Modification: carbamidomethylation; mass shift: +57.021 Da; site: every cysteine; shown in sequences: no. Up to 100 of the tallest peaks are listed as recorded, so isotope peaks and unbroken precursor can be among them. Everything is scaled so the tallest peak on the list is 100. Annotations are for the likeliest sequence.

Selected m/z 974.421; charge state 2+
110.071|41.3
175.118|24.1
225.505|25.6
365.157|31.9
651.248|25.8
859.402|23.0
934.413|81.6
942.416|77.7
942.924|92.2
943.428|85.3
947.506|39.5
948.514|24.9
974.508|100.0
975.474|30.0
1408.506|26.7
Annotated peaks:
110.071 imm. H
175.118 y1
365.157 b3
651.248 b6
859.402 y8-CH4SO
942.416 prec-CH4SO 2+
942.924 prec-CH4SO 2+ isotope
943.428 prec-CH4SO 2+ 2nd isotope
Assignment: (ac)-ANHGNDNLFSSGQNQM(ox)R [toss-up]
Measured neutral mass: 1946.827 Da

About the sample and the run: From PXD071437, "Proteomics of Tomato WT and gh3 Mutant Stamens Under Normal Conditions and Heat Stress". The sample is from Solanum lycopersicum. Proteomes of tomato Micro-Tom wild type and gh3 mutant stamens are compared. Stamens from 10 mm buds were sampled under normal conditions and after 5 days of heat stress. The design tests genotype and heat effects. Sample conditions: strain: Micro-Tom; material: stamens from 10 mm floral buds. The protease used was trypsin. Acquired on Q Exactive.